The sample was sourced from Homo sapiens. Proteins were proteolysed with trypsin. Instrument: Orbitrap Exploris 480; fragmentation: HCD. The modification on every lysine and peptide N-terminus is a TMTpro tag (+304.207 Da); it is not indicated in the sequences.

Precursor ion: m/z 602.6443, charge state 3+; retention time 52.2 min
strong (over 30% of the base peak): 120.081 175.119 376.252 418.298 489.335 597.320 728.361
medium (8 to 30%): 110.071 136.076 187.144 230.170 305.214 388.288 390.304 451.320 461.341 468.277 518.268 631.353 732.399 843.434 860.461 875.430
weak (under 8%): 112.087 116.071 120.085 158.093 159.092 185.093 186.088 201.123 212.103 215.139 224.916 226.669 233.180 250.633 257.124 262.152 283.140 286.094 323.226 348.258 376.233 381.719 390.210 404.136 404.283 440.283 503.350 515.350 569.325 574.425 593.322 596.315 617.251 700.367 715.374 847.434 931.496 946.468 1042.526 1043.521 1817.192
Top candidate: YEMFAQTLQQSR
Probability: 0.99
Modifications: only the fixed ones
Calculated mass: 1804.9103 Da
Precursor error: +0.4 ppm
Matched intensity: 52%
Cleavages seen: 11 of 11
Taxon: Homo sapiens
Precursor neutral mass: 1804.911 Da
Order not shown by the fragments: none
Fragment assignments:
175.119  y1
262.152  y2
390.210  y3
518.268  y4
631.353  y5
732.399  y6
860.461  y7
931.496  y8
468.277  b1
597.320  b2
728.361  b3
875.430  b4
946.468  b5
158.093  y1-NH3
250.633  y4-H2O^2
715.374  y6-NH3
843.434  y7-NH3
440.283  a1
569.325  a2
700.367  a3
847.434  a4
187.144  int(TL-CO)
215.139  int(TL)
257.124  int(QQ)
112.087  imm(R-NH3)
120.081  imm(F)
136.076  imm(Y)
305.214  intact tag